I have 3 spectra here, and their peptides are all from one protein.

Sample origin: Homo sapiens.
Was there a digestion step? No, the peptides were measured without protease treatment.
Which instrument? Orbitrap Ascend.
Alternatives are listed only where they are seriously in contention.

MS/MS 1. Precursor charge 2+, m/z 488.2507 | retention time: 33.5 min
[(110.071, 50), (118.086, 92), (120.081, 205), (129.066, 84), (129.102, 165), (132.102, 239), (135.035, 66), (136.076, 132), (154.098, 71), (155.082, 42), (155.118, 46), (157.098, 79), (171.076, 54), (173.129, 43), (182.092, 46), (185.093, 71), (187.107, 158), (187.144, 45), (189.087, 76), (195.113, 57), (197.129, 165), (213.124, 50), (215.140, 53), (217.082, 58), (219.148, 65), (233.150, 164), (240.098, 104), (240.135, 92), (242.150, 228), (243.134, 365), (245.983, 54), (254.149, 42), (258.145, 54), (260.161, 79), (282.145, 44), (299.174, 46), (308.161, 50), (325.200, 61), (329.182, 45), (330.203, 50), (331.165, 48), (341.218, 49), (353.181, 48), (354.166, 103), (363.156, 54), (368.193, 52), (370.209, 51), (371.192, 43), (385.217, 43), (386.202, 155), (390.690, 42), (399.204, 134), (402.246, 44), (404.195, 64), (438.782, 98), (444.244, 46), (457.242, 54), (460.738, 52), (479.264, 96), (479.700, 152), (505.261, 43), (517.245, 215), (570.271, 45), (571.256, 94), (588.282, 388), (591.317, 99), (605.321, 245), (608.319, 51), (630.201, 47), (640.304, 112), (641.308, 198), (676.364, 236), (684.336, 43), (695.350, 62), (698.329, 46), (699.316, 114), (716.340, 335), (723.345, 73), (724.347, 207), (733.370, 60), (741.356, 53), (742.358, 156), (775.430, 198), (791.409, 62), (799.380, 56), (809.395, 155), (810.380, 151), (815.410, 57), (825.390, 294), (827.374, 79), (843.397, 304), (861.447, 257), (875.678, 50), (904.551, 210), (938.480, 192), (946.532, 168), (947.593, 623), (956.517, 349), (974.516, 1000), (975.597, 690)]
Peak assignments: 588.282: b5, 243.134: y2-17, 716.340: b6, 132.102: y1, 242.150: y2-18, 517.245: b4, 386.202: b3, 699.316: b6-17, 571.256: b5-17, 240.135: b2-18, 260.161: y2, 827.374: b7-17, 258.145: b2, 368.193: b3-18, 370.209: y3-18, 698.329: b6-18, 570.271: b5-18, 371.192: y3-17
Top hit: KEQMAQQL
ID confidence: 0.99
Not ruled out: none

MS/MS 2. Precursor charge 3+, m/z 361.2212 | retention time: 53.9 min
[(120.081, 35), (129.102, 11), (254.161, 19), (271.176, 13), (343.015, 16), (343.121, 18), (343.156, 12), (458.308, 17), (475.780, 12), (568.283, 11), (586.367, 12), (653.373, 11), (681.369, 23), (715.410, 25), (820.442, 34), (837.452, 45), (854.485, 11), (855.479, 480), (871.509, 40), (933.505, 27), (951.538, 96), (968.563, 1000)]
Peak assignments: 968.563: y8, 951.538: y8-17, 871.509: y7, 715.410: y6, 681.369: b6, 254.161: internal PR, 458.308: y4, 271.176: y2-17, 475.780: b8^2+, 586.367: y5, 568.283: internal PREQG, 653.373: a6, 854.485: y7-17
Top hit: IPREQGLRL
ID confidence: 0.99
Not ruled out: none

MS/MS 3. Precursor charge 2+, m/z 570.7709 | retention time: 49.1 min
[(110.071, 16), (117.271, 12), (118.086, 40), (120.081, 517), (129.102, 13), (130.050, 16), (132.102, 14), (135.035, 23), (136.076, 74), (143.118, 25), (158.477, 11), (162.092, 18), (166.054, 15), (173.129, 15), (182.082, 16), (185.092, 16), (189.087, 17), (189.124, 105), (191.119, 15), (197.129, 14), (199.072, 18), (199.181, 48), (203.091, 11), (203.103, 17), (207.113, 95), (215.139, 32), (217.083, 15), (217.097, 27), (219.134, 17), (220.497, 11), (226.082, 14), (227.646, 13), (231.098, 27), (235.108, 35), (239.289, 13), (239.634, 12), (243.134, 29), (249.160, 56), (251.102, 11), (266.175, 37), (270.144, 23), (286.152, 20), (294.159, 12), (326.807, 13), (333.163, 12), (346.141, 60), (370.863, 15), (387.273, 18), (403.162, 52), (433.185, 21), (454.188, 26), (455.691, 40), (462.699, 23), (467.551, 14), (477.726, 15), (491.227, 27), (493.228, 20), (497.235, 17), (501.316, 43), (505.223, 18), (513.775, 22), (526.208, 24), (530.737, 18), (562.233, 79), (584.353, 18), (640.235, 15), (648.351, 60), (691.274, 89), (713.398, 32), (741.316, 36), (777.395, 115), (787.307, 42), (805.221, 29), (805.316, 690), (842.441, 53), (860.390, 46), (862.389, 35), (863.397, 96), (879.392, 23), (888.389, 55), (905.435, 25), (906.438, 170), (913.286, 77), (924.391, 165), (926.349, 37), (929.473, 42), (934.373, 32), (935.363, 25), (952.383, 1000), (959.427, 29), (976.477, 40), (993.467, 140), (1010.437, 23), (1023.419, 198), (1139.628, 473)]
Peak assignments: 120.081: imm F, 906.438: y7, 993.467: y8, 777.395: y6, 207.113: a2, 346.141: b3-18, 648.351: y5, 842.441: y7-64, 501.316: y4, 929.473: y8-64, 455.691: b7^2+, 235.108: b2, 713.398: y6-64, 217.097: b2-18, 505.223: b8^2+, 584.353: y5-64, 387.273: y3, 497.235: y8^2+, 640.235: b5, 132.102: y1
Top hit: FSEEM[+15.9949]NRVL
ID confidence: 0.99
Not ruled out: none
Probably co-isolated: REM[+15.9949]EENFAV (2+, m/z 570.75): 118.086: y1, 189.124: y2, 286.152: b2, 433.185: b3, 562.233: b4, 691.274: b5, 805.316: b6, 952.383: b7, 1023.419: b8

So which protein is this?
Plectin (PLEC, Q15149).